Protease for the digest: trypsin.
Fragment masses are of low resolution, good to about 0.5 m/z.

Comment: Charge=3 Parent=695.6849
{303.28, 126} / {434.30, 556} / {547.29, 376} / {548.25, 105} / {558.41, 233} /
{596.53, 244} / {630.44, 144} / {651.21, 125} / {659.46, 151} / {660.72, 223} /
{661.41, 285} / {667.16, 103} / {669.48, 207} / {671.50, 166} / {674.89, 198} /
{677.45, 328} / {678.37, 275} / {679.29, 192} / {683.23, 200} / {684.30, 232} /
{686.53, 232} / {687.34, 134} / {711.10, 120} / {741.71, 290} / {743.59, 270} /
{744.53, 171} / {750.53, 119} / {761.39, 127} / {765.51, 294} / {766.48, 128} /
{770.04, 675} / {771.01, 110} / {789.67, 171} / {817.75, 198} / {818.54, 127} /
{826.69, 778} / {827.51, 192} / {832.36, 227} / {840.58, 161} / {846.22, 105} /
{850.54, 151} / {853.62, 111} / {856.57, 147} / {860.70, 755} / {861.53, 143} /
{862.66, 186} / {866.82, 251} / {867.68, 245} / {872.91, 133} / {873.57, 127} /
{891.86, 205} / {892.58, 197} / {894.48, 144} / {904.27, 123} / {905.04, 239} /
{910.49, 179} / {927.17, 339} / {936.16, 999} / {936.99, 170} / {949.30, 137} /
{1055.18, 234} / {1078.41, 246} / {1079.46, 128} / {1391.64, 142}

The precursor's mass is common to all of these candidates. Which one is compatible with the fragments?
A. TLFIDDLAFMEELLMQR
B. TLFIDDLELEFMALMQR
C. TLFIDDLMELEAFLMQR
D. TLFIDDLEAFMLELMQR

C: TLFIDDLMELEAFLMQR. Ion types: b and y; matched: 8 for A, 6 for B, 11 for C and 7 for D.

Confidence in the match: 99%
What each peak is:
* 303.28 = y2
* 434.30 = y3
* 547.29 = y4
* 548.25 = y4 isotope
* 596.53 = b10(2+)
* 660.72 = b11(2+)
* 677.45 = y5-NH3 or a6
* 765.51 = y6
* 766.48 = y6 isotope
* 770.04 = b13(2+)
* 826.69 = b14(2+)
* 862.66 = y14(2+)
* 891.86 = b15(2+)
* 894.48 = y7
* 927.17 = y15-H2O(2+)
* 936.16 = y15(2+)
* 949.30 = b8
* 1078.41 = b9
* 1079.46 = b9 isotope
* 1391.64 = b12